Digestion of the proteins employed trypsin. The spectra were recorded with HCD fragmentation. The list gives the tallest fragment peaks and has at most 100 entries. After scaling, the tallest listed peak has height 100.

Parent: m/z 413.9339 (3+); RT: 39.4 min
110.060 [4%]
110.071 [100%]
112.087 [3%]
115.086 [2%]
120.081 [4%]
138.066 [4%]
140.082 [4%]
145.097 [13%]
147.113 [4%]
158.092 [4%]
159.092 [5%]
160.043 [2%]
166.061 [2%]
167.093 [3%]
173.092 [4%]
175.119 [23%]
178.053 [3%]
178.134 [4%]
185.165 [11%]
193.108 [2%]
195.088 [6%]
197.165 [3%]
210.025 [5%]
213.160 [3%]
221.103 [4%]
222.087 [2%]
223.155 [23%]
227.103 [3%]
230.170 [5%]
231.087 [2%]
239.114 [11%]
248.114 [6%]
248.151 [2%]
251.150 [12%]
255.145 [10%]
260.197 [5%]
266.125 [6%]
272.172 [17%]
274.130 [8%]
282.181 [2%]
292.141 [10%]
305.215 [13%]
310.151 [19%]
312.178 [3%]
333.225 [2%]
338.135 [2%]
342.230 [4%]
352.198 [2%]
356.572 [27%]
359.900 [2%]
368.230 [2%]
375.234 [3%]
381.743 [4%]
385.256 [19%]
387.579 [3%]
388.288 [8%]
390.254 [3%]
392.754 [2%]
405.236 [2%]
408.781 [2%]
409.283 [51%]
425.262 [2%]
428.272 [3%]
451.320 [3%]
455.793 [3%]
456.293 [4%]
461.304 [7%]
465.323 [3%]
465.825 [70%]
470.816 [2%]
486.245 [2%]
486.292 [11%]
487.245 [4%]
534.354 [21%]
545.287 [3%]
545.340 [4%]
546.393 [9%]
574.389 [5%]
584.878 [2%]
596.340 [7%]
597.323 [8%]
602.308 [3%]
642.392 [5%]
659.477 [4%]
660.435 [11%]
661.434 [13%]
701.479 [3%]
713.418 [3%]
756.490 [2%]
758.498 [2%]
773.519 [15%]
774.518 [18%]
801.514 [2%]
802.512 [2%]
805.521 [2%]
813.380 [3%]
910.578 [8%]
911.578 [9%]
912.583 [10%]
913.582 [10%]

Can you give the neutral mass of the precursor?
The neutral mass is 1238.780 Da, from (m/z − 1.00728) × 3.

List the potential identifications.
- ATHIK(tmtpro)LPR: 99%

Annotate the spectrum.
immonium H = 110.071; immonium R-17 = 112.087; a2 = 145.097; y1-17 = 158.092; b2 = 173.092; y1 = 175.119; internal TH-18 = 221.103; internal HI-28 = 223.155; internal TH = 239.114; internal HI = 251.150; y2-17 = 255.145; y2 = 272.172; b3-18 = 292.141; tag ion = 305.215; b3 = 310.151; internal THI = 352.198; y6^3 = 356.572; y3-17 = 368.230; y3 = 385.256; y7^3 = 390.254; y4^2 = 409.283; b5^2 = 428.272; y5^2 = 465.825; y6^2 = 534.354; internal IK(tmtpro) = 546.393; y7^2 = 584.878; internal IK(tmtpro)L = 659.477